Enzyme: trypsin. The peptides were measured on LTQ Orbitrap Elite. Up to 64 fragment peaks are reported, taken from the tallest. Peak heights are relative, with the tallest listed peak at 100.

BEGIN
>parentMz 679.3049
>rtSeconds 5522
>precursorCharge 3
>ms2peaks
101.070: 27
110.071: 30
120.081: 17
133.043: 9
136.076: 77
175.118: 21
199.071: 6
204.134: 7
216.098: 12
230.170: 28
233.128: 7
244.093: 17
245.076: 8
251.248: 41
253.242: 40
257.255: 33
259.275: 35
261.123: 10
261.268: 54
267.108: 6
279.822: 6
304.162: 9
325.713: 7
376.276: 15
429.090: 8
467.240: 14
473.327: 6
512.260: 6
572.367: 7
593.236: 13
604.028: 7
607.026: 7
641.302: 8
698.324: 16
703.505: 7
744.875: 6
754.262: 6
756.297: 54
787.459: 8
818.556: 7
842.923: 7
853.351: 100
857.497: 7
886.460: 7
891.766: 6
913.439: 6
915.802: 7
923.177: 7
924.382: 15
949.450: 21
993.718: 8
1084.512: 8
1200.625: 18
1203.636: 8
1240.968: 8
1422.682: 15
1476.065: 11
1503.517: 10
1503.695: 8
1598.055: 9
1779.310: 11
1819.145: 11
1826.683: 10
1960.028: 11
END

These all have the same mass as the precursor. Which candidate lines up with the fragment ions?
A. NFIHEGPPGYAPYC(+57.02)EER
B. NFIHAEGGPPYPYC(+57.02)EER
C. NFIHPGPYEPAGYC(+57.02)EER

Answer: A

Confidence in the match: very high, 99%
Ion assignments:
110.07 → immonium H
120.08 → immonium F
133.04 → immonium C(cam)
136.08 → immonium Y
175.12 → y1
304.16 → y2
512.26 → b4
593.24 → y4
641.30 → b5
698.32 → b6
756.30 → y5
853.35 → y6
924.38 → y7
949.45 → b9